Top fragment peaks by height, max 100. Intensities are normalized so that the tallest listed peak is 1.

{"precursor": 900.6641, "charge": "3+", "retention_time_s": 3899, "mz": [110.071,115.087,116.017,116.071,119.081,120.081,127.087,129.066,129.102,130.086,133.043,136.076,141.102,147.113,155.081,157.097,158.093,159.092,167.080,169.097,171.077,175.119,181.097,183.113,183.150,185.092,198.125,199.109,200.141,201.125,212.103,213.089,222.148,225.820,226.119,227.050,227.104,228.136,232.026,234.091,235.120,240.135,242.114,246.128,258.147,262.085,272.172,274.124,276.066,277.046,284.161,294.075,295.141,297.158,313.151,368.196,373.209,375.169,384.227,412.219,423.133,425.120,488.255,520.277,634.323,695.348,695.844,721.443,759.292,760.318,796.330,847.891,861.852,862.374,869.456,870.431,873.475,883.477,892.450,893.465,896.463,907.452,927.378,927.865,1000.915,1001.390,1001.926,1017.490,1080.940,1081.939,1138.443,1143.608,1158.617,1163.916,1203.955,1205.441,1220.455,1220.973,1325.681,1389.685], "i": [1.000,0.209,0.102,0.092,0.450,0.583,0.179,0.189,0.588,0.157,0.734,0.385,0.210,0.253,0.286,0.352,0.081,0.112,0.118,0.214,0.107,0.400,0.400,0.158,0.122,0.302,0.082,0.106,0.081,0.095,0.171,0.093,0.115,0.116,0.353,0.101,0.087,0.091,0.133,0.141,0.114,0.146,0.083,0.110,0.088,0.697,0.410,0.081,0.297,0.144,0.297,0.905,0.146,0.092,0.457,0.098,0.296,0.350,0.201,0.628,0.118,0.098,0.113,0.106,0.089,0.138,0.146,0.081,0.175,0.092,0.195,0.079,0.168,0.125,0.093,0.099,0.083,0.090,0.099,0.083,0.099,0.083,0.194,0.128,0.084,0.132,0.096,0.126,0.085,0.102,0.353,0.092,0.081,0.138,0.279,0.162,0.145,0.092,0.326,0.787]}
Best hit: TC(+57.02)IIC(+57.02)GQPHHEEEMMFC(+57.02)DMC(+57.02)D
Probability: 0.99
Mods: carbamidomethylation on C2, carbamidomethylation on C5, carbamidomethylation on C17 and carbamidomethylation on C20 | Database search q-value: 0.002 | Protein match: PHD finger protein 10 (PHF10, Q8WUB8) | Precursor neutral mass: 2698.970 Da
Fragment assignments:
294.075 y(2)
425.120 y(3)
262.085 b(2)
375.169 b(3)
488.255 b(4)
796.330 b(13)^2
861.852 b(14)^2
927.378 b(15)^2
1000.915 b(16)^2
1080.940 b(17)^2
1138.443 b(18)^2
1203.955 b(19)^2
276.066 y(2)-H2O
234.091 a(2)
423.133 int(FC(+57.02)D)
110.071 immonium H
120.081 immonium F
133.043 immonium C(cam)

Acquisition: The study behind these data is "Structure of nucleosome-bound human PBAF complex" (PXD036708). The sample was taken from Homo sapiens. Conditions of this sample: strain: Expi293F; material: purified recombinant PBAF complex bound to acetylated nucleosome; treatment: DSS cross-linking with ADP-BeF3. Proteolysis: trypsin. MS/MS on Q Exactive, fragmentation by HCD.